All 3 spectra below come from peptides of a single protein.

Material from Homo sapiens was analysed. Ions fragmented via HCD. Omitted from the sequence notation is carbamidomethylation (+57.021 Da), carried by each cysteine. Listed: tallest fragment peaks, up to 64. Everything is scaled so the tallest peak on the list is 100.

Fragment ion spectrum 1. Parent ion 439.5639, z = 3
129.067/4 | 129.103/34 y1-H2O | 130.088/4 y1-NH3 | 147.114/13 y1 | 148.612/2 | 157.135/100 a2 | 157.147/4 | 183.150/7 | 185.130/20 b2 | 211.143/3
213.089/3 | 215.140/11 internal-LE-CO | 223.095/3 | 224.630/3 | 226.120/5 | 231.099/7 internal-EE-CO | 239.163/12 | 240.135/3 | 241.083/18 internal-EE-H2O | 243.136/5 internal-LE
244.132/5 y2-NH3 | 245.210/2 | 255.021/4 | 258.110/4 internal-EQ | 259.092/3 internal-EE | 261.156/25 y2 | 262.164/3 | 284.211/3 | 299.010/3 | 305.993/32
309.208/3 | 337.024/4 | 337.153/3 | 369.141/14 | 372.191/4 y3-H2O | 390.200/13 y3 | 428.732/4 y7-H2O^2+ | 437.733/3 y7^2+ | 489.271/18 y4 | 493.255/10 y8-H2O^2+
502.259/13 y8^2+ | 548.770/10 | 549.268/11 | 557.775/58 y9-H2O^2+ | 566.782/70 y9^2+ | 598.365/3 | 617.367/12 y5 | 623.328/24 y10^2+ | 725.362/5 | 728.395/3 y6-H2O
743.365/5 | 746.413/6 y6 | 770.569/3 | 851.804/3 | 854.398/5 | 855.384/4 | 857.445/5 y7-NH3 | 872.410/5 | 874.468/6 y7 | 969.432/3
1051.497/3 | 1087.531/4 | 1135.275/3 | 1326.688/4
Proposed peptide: ALEEQEKVENK [99%]

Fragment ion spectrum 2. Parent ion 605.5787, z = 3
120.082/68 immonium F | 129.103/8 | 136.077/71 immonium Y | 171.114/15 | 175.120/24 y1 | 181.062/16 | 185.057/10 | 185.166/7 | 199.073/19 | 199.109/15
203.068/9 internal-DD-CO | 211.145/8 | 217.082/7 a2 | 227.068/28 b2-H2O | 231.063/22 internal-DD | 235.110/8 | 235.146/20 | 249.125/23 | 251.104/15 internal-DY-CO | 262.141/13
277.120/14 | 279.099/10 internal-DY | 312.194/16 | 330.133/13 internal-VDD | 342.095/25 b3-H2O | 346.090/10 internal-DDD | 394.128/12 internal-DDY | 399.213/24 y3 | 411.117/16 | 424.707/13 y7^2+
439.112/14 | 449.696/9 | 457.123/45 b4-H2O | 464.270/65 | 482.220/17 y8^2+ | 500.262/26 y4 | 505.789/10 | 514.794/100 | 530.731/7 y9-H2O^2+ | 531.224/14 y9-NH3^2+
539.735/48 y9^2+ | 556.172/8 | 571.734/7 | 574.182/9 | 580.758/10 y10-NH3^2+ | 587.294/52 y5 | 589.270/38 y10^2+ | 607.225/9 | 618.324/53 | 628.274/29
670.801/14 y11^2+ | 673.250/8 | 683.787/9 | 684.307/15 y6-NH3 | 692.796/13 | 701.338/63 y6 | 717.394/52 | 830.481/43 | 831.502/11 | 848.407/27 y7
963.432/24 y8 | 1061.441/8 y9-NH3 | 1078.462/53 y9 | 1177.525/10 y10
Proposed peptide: EDDDYVDDFNSTSHR [99%]

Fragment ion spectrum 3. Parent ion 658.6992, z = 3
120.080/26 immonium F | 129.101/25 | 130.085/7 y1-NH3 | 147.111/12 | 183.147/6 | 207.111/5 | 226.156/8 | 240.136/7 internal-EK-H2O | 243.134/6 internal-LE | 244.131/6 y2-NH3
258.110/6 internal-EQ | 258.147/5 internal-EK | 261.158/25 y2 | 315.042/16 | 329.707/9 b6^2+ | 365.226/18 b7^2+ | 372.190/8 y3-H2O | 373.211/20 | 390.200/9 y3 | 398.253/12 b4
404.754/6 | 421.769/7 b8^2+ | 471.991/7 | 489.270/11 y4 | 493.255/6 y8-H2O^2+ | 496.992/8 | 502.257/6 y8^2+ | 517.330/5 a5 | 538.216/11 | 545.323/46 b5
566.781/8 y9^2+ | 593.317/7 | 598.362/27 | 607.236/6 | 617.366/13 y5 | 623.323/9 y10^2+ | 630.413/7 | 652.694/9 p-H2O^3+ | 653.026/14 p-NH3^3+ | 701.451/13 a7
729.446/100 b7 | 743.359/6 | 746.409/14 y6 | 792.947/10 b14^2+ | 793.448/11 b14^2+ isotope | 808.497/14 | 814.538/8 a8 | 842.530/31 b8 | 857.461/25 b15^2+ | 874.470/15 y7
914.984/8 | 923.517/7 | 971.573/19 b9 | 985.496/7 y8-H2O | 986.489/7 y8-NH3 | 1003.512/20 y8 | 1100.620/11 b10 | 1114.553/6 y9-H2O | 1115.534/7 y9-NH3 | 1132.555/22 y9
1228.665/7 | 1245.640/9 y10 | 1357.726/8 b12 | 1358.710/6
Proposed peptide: RAAVFLALEEQEKVENK [99%]

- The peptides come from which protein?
  Centrosomal protein 43 (CEP43, O95684).

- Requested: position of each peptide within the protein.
  RAAVFLALEEQEKVENK (38-54), ALEEQEKVENK (44-54), EDDDYVDDFNSTSHR (333-347).

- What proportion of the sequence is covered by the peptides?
  32 out of 399 residues (8%).